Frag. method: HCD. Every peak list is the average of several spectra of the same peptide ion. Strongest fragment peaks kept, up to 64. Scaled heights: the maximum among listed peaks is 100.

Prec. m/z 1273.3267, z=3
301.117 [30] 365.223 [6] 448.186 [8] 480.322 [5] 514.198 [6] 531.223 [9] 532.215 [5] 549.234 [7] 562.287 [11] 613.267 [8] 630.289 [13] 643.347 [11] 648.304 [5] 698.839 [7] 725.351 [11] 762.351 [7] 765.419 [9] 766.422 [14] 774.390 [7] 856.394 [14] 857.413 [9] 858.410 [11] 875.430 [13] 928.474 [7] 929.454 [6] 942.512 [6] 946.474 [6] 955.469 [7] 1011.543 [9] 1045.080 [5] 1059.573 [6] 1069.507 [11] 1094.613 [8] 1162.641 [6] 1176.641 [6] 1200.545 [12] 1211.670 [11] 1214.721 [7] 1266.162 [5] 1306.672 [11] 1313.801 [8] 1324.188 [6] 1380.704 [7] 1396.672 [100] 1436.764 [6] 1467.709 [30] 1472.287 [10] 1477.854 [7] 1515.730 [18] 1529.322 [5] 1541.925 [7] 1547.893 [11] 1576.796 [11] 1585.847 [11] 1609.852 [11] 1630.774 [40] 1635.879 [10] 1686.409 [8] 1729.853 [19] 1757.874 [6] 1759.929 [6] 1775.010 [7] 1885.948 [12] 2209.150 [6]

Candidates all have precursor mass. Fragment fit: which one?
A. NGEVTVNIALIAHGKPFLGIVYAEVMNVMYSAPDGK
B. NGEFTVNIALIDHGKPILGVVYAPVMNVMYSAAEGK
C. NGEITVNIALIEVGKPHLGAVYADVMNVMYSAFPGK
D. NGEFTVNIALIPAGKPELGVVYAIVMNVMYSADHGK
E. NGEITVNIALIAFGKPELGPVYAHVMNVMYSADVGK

Chosen: B (NGEFTVNIALIDHGKPILGVVYAPVMNVMYSAAEGK). Matches among the b and y ions: 3 for A, 28 for B, 1 for C, 11 for D and 2 for E.

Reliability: near certain
Annotated peaks:
1396.67,y13+
1630.77,y15+
1467.71,y14+
301.12,b3+
1729.85,y16+
856.39,y8+
875.43,b8+
630.29,b6-H2O+
1200.55,y11+
1885.95,y18+
858.41,b8-NH3+
1069.51,y10+
1585.85,y30++
562.29,y6+
1609.85,b15+
725.35,y7+
1211.67,b23++
1472.29,y28++
531.22,b5-H2O+
857.41,b8-H2O+
448.19,b4+
1094.61,b21++
698.84,y13++
762.35,b7+
928.47,b9-H2O+
955.47,y9+
549.23,b5+
929.45,b9-NH3+
2209.15,y21+
1436.76,y27++
946.47,b9+
648.30,b6+
1045.08,b20++
1266.16,y24++
532.22,b5-NH3+
480.32,int PILGV